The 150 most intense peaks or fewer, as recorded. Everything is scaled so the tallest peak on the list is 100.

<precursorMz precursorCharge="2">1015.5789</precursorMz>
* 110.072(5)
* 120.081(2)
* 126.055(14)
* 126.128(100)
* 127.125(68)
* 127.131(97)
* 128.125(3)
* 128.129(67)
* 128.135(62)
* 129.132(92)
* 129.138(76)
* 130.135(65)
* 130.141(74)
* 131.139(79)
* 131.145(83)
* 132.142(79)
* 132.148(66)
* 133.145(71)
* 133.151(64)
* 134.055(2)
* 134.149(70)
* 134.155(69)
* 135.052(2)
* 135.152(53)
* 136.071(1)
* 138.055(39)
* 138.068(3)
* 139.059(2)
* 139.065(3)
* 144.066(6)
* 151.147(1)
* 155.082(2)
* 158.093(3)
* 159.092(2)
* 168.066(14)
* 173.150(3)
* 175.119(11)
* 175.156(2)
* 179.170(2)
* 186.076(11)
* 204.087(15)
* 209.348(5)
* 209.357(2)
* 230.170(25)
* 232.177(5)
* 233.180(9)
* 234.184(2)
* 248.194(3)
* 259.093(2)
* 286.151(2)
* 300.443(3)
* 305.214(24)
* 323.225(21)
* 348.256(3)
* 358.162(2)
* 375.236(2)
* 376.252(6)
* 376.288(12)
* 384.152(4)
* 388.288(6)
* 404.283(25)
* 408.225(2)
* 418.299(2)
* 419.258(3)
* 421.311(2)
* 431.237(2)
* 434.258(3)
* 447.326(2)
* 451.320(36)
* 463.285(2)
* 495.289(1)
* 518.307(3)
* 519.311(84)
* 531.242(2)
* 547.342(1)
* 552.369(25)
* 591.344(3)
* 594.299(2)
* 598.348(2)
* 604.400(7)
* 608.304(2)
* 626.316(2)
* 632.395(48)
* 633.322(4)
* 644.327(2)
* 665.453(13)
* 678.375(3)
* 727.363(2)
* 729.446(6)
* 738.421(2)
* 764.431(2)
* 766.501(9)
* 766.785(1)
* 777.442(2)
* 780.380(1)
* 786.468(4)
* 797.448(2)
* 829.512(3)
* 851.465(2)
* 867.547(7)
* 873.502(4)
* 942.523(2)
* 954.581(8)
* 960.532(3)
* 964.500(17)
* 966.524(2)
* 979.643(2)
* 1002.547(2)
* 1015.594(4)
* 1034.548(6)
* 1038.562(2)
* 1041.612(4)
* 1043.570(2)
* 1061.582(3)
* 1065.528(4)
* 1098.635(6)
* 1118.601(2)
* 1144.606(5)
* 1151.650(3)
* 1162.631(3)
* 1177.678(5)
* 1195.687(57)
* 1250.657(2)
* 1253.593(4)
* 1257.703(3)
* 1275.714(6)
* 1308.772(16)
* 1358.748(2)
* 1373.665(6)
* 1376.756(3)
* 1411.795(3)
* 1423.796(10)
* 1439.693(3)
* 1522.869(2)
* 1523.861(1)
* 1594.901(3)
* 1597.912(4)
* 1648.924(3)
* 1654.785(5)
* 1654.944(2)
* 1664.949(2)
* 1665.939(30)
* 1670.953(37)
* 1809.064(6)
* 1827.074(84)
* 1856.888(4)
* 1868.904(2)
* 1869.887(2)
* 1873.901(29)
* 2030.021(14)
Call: [TMTpro]-VDLPGSSTTLTK[TMTpro] with O-linked sugar of composition HexNAc1 (+203.079 Da) (unlocalised) - 90%
Neutral mass: 2029.143 Da
Matched peaks: 451.320 is y1; 552.369 is y2; 665.453 is y3; 766.501 is y4; 867.547 is y5; 954.581 is y6; 1041.612 is y7; 1098.635 is y8; 1195.687 is y9; 1308.772 is y10; 1423.796 is y11; 404.283 is b1; 519.311 is b2; 632.395 is b3; 729.446 is b4; 786.468 is b5; 873.502 is b6; 960.532 is b7; 1061.582 is b8; 1162.631 is b9; 1275.714 is b10; 1376.756 is b11; 1177.678 is y9-H2O; 942.523 is b7-H2O; 1043.570 is b8-H2O; 1257.703 is b10-H2O; 376.288 is a1; 604.400 is a3; 138.055 is ox HexNAc fragment; 144.066 is ox HexNAc fragment; 168.066 is ox HexNAc-2H2O; 186.076 is ox HexNAc-H2O; 204.087 is ox HexNAc; 1827.074 is Y0; 155.082 is internal-PG; 531.242 is internal-PGSSTT; 305.214 is tag ion; 126.128 is reporter ion; 127.125 is reporter ion; 127.131 is reporter ion; 128.125 is reporter ion; 128.129 is reporter ion; 128.135 is reporter ion; 129.132 is reporter ion; 129.138 is reporter ion; 130.135 is reporter ion; 130.141 is reporter ion; 131.139 is reporter ion; 131.145 is reporter ion; 132.142 is reporter ion; 132.148 is reporter ion; 133.145 is reporter ion; 133.151 is reporter ion; 134.149 is reporter ion; 134.155 is reporter ion; 135.152 is reporter ion; 139.059 is ox HexNAc fragment isotope

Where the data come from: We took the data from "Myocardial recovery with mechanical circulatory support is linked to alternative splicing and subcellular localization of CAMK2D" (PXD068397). Taxonomy: Homo sapiens. The protease here was trypsin. Tandem mass spectra were obtained on Q Exactive HF-X. Processing: isotope clusters collapsed and converted to charge 1; other peaks left as measured.